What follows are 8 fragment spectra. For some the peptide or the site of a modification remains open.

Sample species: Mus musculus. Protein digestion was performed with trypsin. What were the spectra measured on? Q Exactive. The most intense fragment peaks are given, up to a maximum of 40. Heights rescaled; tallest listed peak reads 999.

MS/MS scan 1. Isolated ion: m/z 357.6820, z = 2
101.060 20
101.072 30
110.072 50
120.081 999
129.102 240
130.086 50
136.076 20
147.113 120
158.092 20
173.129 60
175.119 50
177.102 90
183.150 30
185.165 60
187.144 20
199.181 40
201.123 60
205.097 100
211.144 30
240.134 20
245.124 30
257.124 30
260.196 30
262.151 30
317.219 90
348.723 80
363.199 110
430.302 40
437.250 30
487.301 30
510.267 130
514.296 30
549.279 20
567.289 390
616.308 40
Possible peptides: no peptide assigned
Precursor neutral mass: 713.349 Da

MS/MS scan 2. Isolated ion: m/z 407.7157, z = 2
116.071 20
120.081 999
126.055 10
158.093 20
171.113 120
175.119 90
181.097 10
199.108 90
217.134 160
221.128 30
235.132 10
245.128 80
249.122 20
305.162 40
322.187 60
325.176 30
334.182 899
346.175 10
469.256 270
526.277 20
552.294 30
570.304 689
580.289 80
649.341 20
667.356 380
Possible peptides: unknown
Precursor neutral mass: 813.417 Da

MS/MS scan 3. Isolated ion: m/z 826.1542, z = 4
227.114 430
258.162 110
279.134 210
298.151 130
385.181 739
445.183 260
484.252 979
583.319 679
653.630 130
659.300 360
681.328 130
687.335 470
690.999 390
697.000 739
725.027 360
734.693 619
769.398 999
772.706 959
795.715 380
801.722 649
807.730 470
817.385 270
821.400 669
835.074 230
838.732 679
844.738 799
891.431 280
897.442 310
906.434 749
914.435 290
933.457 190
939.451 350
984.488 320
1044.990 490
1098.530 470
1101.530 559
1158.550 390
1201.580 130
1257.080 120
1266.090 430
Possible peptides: unknown
Precursor neutral mass: 3300.588 Da

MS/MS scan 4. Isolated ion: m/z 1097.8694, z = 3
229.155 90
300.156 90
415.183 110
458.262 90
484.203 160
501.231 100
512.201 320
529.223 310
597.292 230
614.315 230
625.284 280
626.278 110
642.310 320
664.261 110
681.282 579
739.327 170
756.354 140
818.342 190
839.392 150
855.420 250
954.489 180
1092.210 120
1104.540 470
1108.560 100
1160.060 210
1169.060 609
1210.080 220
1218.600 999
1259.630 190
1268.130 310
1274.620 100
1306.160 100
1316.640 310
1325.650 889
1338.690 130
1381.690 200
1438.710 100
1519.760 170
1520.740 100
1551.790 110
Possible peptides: unassigned
Precursor neutral mass: 3290.586 Da

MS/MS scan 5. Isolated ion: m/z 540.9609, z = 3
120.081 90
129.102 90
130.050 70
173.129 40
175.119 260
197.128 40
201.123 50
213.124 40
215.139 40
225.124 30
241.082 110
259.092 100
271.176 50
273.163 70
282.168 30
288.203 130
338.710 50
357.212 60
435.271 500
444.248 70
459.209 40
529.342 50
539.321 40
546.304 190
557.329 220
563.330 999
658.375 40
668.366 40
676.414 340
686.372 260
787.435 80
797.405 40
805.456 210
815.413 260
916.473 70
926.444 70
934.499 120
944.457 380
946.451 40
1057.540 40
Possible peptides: not identified
Precursor neutral mass: 1619.861 Da

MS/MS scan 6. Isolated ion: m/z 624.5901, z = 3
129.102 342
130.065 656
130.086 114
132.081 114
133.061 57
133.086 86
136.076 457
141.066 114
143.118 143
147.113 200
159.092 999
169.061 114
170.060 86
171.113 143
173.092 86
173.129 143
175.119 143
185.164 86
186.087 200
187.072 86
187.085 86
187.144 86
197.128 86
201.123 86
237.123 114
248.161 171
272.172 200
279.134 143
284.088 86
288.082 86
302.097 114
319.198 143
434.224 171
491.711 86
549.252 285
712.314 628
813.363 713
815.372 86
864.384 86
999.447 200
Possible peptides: unidentified
Precursor neutral mass: 1870.748 Da

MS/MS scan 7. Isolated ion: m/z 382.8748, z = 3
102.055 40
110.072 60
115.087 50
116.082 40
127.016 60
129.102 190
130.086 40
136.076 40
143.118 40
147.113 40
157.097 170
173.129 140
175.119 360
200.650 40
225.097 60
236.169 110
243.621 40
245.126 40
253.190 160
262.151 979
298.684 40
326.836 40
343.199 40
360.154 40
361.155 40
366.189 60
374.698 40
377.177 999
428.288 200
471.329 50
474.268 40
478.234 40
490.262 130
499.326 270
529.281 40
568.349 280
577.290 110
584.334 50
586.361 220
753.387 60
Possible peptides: no confident match
Precursor neutral mass: 1145.603 Da

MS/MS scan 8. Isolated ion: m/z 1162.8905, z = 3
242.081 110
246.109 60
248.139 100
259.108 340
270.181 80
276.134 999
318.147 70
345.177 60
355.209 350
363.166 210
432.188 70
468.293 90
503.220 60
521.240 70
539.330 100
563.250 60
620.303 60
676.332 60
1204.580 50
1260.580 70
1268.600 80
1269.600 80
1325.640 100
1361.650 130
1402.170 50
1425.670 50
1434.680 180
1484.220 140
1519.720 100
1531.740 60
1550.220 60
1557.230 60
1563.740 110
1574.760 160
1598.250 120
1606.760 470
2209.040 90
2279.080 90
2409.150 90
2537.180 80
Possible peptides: unidentified
Precursor neutral mass: 3485.650 Da